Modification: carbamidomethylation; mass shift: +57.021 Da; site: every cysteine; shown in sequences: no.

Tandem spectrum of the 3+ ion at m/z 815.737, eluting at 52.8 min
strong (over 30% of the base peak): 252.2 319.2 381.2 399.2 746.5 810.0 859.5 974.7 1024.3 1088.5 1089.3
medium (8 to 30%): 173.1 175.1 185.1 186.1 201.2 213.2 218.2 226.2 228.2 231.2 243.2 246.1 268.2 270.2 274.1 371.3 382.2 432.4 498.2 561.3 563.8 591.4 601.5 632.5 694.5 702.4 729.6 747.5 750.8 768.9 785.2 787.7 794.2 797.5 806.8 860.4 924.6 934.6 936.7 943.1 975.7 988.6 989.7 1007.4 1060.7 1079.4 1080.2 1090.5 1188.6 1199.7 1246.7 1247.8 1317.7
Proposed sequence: (+27.99)-IKEVTERAEDEEEINAELTAK, probable
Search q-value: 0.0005
Peak annotations: y2-NH3 at 201.2 | y2 at 218.2 | b2-H2O at 252.2 | b2 at 270.2 | y3 at 319.2 | a3 at 371.3 | b3-H2O at 381.2 | b3 at 399.2 | y4 at 432.4 | y5 at 561.3 | b10-H2O++ at 591.4 | y6 at 632.5 | b12++ at 729.6 | y7 at 746.5 | y7 isotope at 747.5 | b13++ at 794.2 | parent-H2O+++ at 810.0 | y8 or y15++ at 859.5 | b16++ at 943.1 | y17++ at 974.7 | y9 at 988.6 | y9 isotope at 989.7 | b17++ at 1007.4 | y18++ at 1024.3 | y19++ at 1088.5 | b10 at 1199.7 | y11 at 1246.7 | y11 isotope at 1247.8

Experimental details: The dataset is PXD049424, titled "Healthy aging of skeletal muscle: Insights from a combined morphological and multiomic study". organism=Homo sapiens. Sample details: material: skeletal muscle biopsy; clinical group: healthy (no neuromuscular disorder); extract: whole tissue protein lysate, tryptic digest. Digestion enzyme: trypsin. Mass spectrometer Orbitrap Fusion Lumos, fragmentation HCD. Low-resolution MS/MS; allow 0.5 m/z on fragment masses.